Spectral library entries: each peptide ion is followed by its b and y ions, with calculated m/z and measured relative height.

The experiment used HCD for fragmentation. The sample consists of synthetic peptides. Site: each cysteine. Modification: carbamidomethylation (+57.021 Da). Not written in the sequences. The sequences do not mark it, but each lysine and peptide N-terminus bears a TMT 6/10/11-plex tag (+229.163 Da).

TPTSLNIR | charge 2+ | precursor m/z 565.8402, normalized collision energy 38
175.119   850 "y1"
288.203   110 "y2"
331.218   810 "b1"
400.735   30 "y7++"
402.246   50 "y3"
515.330   40 "y4"
529.318   90 "b3"
602.362   80 "y5"
616.350   380 "b4"
703.410   70 "y6"
729.434   220 "b5"
800.462   1000 "y7"
843.477   450 "b6"

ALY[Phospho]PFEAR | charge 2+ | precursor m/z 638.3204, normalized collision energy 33
175.119   370 "y1"
246.156   1000 "y2"
301.207   280 "b1"
375.199   80 "y3"
414.291   170 "b2"
619.320   130 "y5"
657.321   400 "b3"
862.349   40 "y6"
901.442   100 "b5"
975.434   90 "y7"
1030.485   260 "b6"
1101.522   90 "b7"

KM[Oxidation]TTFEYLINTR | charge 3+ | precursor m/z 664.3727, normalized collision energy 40
175.119   935 "y1"
276.167   261 "y2"
294.218   413 "b1++"
367.735   43 "b2++"
390.210   304 "y3"
418.259   65 "b3++"
468.783   130 "b4++"
503.294   413 "y4"
542.317   152 "b5++"
578.803   22 "y9++"
587.428   130 "b1"
606.839   696 "b6++"
616.378   413 "y5"
688.370   457 "b7++"
744.912   130 "b8++"
779.441   848 "y6"
908.484   478 "y7"
1055.552   609 "y8"
1156.600   1000 "y9"
1212.670   43 "b6"
1257.647   261 "y10"

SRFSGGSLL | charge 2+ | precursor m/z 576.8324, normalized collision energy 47
132.102   1000 "y1"
245.186   428 "y2"
317.202   540 "b1"
354.206   111 "b4++"
382.716   175 "b5++"
411.227   635 "b6++"
454.743   714 "b7++"
473.303   333 "b2"
511.285   111 "b8++"
620.372   48 "b3"
764.425   238 "b5"
821.447   397 "b6"
908.479   286 "b7"

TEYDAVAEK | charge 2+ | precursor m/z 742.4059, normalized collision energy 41
331.218   230 "b1"
376.276   420 "y1"
460.260   390 "b2"
505.318   240 "y2"
576.355   440 "y3"
623.324   120 "b3"
675.424   170 "y4"
738.351   1000 "b4"
746.461   360 "y5"
809.388   520 "b5"
861.488   110 "y6"
908.456   320 "b6"
979.493   170 "b7"
1024.551   100 "y7"
1108.536   100 "b8"
1153.594   60 "y8"

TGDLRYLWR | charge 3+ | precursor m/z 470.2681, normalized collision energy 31
175.119   50 "y1"
361.198   20 "y2"
386.729   20 "b5++"
388.239   10 "b2"
453.769   1000 "y6++"
468.261   10 "b6++"
474.282   20 "y3"
503.266   530 "b3"
524.803   20 "b7++"
617.843   20 "b8++"
637.346   60 "y4"

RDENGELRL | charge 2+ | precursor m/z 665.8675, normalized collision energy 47
132.102   50 "y1"
288.203   1000 "y2"
386.271   210 "b1"
401.206   110 "b5++"
401.287   460 "y3"
465.728   400 "b6++"
501.298   140 "b2"
522.270   140 "b7++"
701.394   90 "y6"
801.405   110 "b5"
830.437   150 "y7"
930.448   330 "b6"
945.464   110 "y8"
1043.532   150 "b7"

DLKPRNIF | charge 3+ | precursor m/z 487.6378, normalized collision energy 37
166.086   169 "y1"
279.170   36 "y2"
345.197   349 "b1"
408.273   1000 "b3++"
456.800   36 "b4++"
458.281   60 "b2"
502.316   84 "y6++"
534.850   84 "b5++"
558.858   494 "y7++"
591.872   36 "b6++"
646.367   157 "y5"

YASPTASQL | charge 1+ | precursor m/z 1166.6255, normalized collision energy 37
260.160   20 "y2"
347.193   40 "y3"
393.234   960 "b1"
464.271   1000 "b2"
519.277   20 "y5"
551.303   960 "b3"
616.330   70 "y6"
648.355   20 "b4"
749.403   340 "b5"
820.440   200 "b6"
907.472   140 "b7"
1035.531   40 "b8"